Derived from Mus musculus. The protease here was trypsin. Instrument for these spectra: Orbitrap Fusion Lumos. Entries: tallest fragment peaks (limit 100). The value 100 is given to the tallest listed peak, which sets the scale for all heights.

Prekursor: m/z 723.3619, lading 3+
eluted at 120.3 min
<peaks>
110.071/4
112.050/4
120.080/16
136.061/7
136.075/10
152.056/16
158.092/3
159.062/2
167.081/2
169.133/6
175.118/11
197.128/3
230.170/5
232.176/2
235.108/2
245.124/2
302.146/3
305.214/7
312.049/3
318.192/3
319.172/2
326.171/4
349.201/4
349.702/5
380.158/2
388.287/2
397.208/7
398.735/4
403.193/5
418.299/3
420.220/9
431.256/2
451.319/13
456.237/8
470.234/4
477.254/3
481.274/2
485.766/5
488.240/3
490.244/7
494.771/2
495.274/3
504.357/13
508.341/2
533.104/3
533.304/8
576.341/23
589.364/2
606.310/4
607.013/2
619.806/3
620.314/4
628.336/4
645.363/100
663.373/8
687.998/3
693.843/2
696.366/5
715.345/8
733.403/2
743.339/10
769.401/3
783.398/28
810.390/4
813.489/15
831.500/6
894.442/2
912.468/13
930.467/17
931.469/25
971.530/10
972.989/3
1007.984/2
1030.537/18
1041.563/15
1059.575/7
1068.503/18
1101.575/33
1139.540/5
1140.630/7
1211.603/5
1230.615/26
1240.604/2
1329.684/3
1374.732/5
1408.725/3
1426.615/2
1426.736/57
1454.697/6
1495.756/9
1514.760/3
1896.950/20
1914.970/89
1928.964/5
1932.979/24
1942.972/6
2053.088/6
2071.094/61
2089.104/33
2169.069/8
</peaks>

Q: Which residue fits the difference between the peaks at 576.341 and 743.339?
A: For a gap of 166.998, the match is serine (S) with phosphorylation, with residue mass 166.998.

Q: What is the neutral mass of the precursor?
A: 2167.064 Da; that is (m/z − 1.00728) times 3.

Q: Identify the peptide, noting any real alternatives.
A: [+304.2071]-RDS[+79.9663]PVEAVFSYLTGSR (confident, 99%)

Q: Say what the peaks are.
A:
645.363 → b3-H3PO4
783.398 → y7
576.341 → b2
1068.503 → b6
930.467 → y8
120.080 → imm. F
1041.563 → b7-H3PO4
175.118 → y1
743.339 → b3
136.075 → imm. Y
420.220 → y4
533.304 → y5
715.345 → a3
1140.630 → b8-H3PO4
305.214 → cleaved tag
397.208 → int(PVEA)
1454.697 → b10-H2O
403.193 → y4-NH3
1374.732 → b10-H3PO4
1211.603 → y11-H2O
1139.540 → b7
485.766 → b6-H3PO4²⁺
696.366 → y6
326.171 → int(PVE)
470.234 → b5²⁺
606.310 → y11-H2O²⁺
769.401 → b11-H3PO4²⁺
619.806 → b8²⁺
302.146 → y3-NH3
158.092 → y1-NH3
319.172 → y3
245.124 → y2-NH3

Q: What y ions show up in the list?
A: y1, y3, y4, y5, y6, y7 and y8.